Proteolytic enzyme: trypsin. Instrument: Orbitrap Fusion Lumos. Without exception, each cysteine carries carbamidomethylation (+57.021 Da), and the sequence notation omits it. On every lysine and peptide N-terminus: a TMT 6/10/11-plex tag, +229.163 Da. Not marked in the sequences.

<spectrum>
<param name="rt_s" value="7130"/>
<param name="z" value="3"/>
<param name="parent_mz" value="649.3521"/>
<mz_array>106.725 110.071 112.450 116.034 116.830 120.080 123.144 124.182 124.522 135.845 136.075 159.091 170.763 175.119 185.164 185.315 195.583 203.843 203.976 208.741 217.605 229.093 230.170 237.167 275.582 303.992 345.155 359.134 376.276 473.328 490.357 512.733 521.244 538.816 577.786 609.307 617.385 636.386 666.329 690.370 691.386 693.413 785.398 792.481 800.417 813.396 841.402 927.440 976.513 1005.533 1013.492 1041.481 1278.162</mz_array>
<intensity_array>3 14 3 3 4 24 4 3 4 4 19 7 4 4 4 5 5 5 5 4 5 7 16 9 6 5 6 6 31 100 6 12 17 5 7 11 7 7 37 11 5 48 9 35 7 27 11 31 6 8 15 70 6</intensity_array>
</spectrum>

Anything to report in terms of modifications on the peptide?
No modification to report.

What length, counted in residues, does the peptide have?
13 residues long.

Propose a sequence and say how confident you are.
1) ESYGFNNIVGYPK, 99%

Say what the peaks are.
120.080: immonium F, 136.075: immonium Y, 229.093: int. NN, 230.170: tag ion, 237.167: y2(2+), 376.276: y1, 473.328: y2, 609.307: b3, 636.386: y3, 666.329: b4, 693.413: y4, 785.398: a5, 792.481: y5, 813.396: b5, 927.440: b6, 1013.492: a7, 1041.481: b7